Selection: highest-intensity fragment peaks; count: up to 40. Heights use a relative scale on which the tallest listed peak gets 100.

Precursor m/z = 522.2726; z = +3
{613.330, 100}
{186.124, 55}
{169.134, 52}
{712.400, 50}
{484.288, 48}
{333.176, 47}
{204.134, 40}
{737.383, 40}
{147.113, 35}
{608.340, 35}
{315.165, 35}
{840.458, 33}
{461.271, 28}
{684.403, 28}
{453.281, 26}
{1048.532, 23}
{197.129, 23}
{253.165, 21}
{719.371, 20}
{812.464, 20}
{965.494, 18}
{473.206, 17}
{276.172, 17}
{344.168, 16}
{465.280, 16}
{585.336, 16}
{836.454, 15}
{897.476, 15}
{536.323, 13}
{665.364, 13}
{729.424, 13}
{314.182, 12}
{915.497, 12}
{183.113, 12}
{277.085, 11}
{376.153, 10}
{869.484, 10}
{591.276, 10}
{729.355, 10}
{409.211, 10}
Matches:
1) AGKPVM[Oxidation]EVEFKGEK (98%)
Mods: oxidation on M6
Molecular formula: C69H113N17O22S
Monoisotopic mass: 1563.7967 Da
Mass error: -0.5 ppm
Matched intensity: 38%
Bond coverage: 8 of 13
Protein: Heat shock 70 kDa protein (MMYC01_202034, A0A175WDC7)
Residues: 96-109
Organism: Madurella mycetomatis
Observed mass: 1563.796 Da
Matched peaks: 147.113 is y1 | 315.165 is y3-H2O | 333.176 is y3 | 376.153 is int. VM[Oxidation]E | 453.281 is b5 | 461.271 is y4 | 473.206 is int. PVM[Oxidation]E | 536.323 is b6-CH4SO | 608.340 is y5 | 665.364 is b7-CH4SO | 719.371 is y6-H2O | 729.355 is b7 | 737.383 is y6 | 836.454 is y7 | 965.494 is y8 | 1048.532 is y9-CH4SO

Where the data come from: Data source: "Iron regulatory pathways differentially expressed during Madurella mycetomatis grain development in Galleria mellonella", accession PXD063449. Source species: Madurella mycetomatis. Enzyme used for proteolysis: trypsin. Instrument = Q Exactive; fragmentation = HCD.